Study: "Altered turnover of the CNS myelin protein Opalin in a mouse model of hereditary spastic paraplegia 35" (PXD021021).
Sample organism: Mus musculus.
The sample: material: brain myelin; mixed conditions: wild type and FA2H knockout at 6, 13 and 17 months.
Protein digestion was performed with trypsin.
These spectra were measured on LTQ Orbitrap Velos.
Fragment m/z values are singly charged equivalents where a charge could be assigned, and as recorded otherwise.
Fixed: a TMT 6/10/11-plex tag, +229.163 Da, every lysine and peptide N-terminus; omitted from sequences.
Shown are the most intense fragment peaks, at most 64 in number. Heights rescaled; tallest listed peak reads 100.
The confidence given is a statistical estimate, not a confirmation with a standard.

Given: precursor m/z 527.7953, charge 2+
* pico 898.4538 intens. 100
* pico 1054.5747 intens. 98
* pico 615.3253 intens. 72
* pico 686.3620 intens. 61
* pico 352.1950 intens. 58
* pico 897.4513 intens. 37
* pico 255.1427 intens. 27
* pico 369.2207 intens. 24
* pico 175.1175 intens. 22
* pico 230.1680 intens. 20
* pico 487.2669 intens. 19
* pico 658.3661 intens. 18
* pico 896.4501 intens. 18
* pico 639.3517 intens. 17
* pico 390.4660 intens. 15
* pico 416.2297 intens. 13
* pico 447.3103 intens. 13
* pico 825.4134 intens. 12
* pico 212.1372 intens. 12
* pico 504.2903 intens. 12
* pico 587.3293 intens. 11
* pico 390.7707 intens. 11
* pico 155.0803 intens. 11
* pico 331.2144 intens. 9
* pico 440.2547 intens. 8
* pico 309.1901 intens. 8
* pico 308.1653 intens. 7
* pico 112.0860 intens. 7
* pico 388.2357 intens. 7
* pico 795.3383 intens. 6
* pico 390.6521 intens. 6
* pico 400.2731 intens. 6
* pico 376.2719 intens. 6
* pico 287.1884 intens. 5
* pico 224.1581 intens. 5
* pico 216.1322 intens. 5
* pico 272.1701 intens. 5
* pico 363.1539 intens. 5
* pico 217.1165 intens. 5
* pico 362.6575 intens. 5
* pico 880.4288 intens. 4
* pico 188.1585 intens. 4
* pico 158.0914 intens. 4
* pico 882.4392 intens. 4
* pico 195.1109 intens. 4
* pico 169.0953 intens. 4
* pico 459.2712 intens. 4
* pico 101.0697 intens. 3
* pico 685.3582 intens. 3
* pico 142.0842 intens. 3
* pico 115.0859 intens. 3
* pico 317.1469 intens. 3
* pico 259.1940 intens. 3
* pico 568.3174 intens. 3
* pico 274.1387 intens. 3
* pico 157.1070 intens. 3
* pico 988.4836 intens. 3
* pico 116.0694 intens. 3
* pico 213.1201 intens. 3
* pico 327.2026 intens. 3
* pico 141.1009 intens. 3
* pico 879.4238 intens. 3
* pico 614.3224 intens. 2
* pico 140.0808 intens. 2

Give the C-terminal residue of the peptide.
It is arginine (R).

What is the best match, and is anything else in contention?
GQ[Deamidated]AQAPPR
How sure: 0.99
Runners-up: none in contention

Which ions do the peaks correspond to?
101.0697 is imm(Q), 112.0860 is imm(R-NH3), 157.1070 is y1-H2O, 158.0914 is y1-NH3, 175.1175 is y1, 230.1680 is cleaved tag, 255.1427 is y2-NH3, 259.1940 is a1, 272.1701 is y2, 287.1884 is b1, 352.1950 is y3-NH3, 369.2207 is y3, 388.2357 is a2, 416.2297 is b2, 440.2547 is y4, 459.2712 is a3, 487.2669 is b3, 568.3174 is y5, 587.3293 is a4, 615.3253 is b4, 639.3517 is y6, 658.3661 is a5, 686.3620 is b5, 1054.5747 is precursor

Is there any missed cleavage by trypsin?
No, none.

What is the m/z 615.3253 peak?
m/z 615.3253 is b4: the first 4 residues (GQAQ), charge 1+.